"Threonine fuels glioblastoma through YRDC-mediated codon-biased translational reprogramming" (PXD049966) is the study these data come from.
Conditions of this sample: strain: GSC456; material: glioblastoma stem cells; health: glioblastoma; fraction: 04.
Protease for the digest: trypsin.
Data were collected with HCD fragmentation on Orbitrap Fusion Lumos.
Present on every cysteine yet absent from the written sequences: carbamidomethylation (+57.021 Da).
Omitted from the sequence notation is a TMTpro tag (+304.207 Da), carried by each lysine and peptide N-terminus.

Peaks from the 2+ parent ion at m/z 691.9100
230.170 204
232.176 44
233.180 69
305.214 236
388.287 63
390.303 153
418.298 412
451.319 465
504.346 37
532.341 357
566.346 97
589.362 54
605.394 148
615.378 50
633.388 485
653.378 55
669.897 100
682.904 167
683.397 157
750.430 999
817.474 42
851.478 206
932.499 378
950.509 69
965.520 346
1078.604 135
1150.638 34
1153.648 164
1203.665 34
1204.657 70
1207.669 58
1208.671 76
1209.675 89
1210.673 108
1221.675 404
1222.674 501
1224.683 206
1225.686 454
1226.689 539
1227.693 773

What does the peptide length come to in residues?
Its length is 7 residues.

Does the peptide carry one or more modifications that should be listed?
No reportable modification.

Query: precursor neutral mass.
1381.805 Da, calculated as (m/z − 1.00728) × 2.

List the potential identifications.
* LNTPSDK: 99%

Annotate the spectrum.
750.430 -> y4+, 633.388 -> b3+, 451.319 -> y1+, 418.298 -> b1+, 932.499 -> b6+, 532.341 -> b2+, 965.520 -> y6+, 305.214 -> tag ion, 851.478 -> y5+, 682.904 -> prec-H2O++, 683.397 -> prec-NH3++, 390.303 -> a1+, 605.394 -> a3+, 566.346 -> y2+, 653.378 -> y3+, 615.378 -> b3-H2O+, 817.474 -> b5+, 504.346 -> a2+

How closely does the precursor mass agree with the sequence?
Error in ppm: -0.6 (calculated m/z 691.9104).